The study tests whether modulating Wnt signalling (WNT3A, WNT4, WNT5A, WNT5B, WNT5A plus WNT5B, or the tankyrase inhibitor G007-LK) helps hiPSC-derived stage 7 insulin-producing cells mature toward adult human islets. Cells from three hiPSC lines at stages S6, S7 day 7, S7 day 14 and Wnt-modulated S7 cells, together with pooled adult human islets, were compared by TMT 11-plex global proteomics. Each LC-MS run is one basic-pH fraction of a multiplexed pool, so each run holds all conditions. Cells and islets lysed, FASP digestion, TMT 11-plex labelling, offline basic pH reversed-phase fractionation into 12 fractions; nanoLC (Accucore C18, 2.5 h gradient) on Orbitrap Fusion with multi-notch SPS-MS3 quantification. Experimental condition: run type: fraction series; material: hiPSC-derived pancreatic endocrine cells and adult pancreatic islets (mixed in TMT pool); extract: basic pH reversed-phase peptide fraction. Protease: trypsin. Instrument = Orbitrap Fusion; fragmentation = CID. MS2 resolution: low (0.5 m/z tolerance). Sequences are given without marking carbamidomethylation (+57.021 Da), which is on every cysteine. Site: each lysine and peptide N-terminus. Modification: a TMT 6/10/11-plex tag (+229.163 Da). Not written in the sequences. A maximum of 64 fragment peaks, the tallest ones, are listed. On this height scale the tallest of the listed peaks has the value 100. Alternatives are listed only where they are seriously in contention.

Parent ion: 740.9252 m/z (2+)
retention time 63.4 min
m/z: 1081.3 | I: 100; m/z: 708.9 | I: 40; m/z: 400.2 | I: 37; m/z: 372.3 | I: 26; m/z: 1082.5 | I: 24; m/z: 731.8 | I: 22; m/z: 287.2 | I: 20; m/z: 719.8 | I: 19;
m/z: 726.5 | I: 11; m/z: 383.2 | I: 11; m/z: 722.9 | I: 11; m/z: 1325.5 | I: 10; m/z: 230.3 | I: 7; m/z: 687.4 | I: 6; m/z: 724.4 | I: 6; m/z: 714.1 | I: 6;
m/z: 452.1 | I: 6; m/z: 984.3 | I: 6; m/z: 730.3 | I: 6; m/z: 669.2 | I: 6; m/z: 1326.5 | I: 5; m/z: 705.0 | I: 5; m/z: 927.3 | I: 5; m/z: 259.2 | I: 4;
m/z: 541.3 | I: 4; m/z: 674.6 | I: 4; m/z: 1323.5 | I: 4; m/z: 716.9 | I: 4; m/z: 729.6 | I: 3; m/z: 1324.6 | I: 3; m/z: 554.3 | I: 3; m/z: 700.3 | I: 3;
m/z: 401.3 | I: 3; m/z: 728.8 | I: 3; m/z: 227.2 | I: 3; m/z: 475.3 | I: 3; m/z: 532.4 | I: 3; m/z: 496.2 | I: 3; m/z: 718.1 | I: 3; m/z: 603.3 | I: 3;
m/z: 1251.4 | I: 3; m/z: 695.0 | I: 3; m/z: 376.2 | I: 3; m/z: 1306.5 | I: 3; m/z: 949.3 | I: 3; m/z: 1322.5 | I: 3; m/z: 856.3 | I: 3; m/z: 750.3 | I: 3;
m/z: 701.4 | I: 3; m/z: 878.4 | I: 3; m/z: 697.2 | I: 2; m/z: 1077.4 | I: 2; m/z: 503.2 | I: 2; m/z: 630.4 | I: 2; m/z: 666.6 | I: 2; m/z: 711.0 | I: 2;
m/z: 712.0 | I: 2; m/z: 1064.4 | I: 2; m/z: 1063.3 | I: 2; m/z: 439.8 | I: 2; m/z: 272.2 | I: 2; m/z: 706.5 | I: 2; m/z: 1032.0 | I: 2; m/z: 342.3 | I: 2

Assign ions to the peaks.
475.3: y(5), 603.3: y(7) +AG, 927.3: y(11), 984.3: y(12) +G, 1081.3: y(13) +P, 541.3: y(13)++, 287.2: b(1) +G, 400.2: b(2) +I, 554.3: b(4) +PG, 750.3: b(6) +PV, 878.4: b(8) +GA, 1077.4: b(11) +AGA, 1306.5: b(14) +TGA, 1064.4: y(13)-NH3, 383.2: b(2)-NH3, 259.2: a(1), 372.3: a(2), 731.8: precursor-H2O++, 401.3: b(2) 13C, 1082.5: y(13) 13C

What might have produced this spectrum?
GIPGPVGAAGATGAR
Confidence: 99%

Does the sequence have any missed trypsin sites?
None were missed.